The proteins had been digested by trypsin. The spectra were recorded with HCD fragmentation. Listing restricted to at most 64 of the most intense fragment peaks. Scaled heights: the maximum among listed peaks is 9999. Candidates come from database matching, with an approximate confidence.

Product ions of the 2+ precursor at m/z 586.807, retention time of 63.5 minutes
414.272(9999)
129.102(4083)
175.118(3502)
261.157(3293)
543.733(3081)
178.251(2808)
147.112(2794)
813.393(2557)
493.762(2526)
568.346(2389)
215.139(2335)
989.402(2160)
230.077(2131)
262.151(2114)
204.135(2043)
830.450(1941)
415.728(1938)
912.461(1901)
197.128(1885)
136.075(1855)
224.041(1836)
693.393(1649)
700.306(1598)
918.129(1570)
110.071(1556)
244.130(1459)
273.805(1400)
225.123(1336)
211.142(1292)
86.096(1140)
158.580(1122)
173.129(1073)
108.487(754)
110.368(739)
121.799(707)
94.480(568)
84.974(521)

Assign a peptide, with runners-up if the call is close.
DNIHGYLVNK - 0.99

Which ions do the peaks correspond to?
147.112: y1, 261.157: y2, 693.393: y6, 830.450: y7, 415.728: y7²⁺, 230.077: b2, 700.306: b6, 813.393: b7, 912.461: b8, 129.102: y1-H2O, 244.130: y2-NH3, 86.096: imm. L/I, 110.071: imm. H, 136.075: imm. Y

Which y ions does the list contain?
y1, y2, y6 and y7.

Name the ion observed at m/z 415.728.
Ion: y7²⁺. m/z: 415.728. Corresponds to the last 7 residues (HGYLVNK), charge 2+.

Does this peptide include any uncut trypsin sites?
No site was missed.